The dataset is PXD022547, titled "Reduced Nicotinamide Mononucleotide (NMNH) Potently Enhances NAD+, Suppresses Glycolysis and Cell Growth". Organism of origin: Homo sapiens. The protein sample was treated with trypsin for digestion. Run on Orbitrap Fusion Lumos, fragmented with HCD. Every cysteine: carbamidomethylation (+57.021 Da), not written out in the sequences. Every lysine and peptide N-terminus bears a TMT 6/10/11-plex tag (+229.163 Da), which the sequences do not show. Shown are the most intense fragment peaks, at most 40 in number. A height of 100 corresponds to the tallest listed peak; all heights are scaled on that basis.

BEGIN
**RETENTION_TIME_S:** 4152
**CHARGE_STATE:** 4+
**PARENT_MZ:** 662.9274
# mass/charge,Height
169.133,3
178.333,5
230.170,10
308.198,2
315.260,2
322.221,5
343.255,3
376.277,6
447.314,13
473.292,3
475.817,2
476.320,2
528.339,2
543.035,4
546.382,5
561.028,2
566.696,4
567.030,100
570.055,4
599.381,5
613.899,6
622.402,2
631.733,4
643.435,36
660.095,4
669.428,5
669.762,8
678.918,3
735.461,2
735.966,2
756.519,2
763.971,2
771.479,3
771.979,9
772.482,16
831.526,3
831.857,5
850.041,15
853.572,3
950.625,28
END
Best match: IANILKDKDPPIPVAK
How sure: 99%
Modifications: only the fixed ones | Formula: C112[13C]16H218N24[15N]4O30 | Bonds covered: 10 of 15 | From protein: Protein disulfide-isomerase A4 (PDIA4, P13667) | Protein positions: 104-119 | Measured neutral mass: 2647.680 Da | Residues whose order the peaks leave open: A2-N3, I4-D7, K8-D9
Matched peaks: tag ion (230.17); internal PPI (308.20); a(1) (315.26); y(4) 2+ (322.22); b(1) (343.26); y(1) (376.28); y(2) (447.31); internal KD (473.29); y(7) 2+ (475.82); y(7) 2+ isotope (476.32); b(3) (528.34); y(3) (546.38); b(9) 3+ (567.03); b(10) 3+ (599.38); b(7) 2+ (613.90); b(11) 3+ (631.73); y(4) (643.44); b(12) 3+ (669.43); b(12) 3+ isotope (669.76); y(5) (756.52); b(9) 2+ (850.04); y(6) (853.57); y(7) (950.63)